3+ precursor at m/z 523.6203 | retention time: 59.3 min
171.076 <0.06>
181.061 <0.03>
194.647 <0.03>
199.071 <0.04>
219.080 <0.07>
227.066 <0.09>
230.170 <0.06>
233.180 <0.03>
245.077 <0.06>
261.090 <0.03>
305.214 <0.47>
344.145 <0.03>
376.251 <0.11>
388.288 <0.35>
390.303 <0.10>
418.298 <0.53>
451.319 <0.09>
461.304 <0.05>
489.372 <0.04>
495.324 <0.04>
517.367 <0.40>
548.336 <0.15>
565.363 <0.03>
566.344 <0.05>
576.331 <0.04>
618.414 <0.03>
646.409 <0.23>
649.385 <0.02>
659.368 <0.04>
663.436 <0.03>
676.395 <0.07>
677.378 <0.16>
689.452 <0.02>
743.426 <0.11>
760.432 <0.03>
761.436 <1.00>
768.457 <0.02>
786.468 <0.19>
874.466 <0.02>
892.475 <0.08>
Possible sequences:
* (tmtpro)-LVEDMEN(-nh3)K(tmtpro) [favoured, 70%]
Neutral mass: 1567.839 Da
Annotated peaks:
199.071  internal EN(-nh3)-CO
227.066  internal EN(-nh3)
245.077  internal ED
261.090  internal ME
305.214  cleaved tag
344.145  internal VED
390.303  a1
418.298  b1
451.319  y1
489.372  a2
517.367  b2
548.336  y2
618.414  a3
646.409  b3
659.368  y3-H2O
677.378  y3
743.426  b4-H2O
761.436  b4
874.466  b5-H2O
892.475  b5

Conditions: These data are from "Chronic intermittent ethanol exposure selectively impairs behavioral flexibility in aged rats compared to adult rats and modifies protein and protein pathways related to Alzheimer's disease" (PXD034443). This one is from Rattus norvegicus. Peptides were generated by digestion with trypsin. The instrument in this experiment was Q Exactive HF.